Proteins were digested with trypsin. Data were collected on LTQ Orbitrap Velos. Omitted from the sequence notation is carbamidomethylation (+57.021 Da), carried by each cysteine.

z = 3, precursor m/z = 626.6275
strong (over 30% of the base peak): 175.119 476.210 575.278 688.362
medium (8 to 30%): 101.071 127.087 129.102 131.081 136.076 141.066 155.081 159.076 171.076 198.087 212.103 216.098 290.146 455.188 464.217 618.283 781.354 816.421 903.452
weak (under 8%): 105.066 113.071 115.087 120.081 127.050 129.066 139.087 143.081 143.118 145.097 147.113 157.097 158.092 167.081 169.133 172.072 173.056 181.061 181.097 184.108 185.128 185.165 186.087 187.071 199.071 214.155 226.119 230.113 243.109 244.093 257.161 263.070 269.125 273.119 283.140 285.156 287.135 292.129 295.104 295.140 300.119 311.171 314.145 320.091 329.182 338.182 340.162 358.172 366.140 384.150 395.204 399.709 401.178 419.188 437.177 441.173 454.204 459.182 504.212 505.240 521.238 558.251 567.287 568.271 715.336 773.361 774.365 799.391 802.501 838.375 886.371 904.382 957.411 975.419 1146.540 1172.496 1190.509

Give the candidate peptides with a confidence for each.
GTAGNALM(ox)DGASQLVGEN(deam)R, probability 0.99

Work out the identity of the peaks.
575.278,y5
476.210,y4
688.362,y6
175.119,y1
290.146,y2
216.098,internal SQ
212.103,b3-H2O
101.071,immonium Q
903.452,y8
159.076,b2
141.066,b2-H2O
131.081,a2
198.087,internal SQ-H2O
816.421,y7
129.102,internal VG-CO
455.188,b6-NH3
419.188,y3
263.070,internal M(ox)D
243.109,internal AGN
799.391,y7-NH3
384.150,b5-NH3
273.119,y2-NH3
158.092,y1-NH3
244.093,internal DGA
957.411,b11-H2O
320.091,internal M(ox)DG
129.066,internal AG
459.182,y4-NH3
454.204,b6-H2O
904.382,b10
1146.540,y11
975.419,b11
329.182,internal SQL
886.371,b10-H2O
401.178,b5
157.097,internal VG
186.087,internal NA
568.271,b7-NH3
1190.509,b13
314.145,internal AGNA
567.287,b7-H2O
269.125,b4-H2O
173.056,internal DG
172.072,internal GN
399.709,y7-H2O^2
311.171,internal SQL-H2O
1172.496,b13-H2O
230.113,b3
287.135,b4
558.251,y5-NH3
187.071,internal GE
185.128,internal AL

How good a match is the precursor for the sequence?
The theoretical value, m/z 626.6268, yields a relative error of +1.2 ppm.

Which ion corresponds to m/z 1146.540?
The m/z 1146.540 peak is y11, meaning the last 11 residues (DGASQLVGENR), charge 1+.

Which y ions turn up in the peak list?
y1, y2, y3, y4, y5, y6, y7, y8 and y11.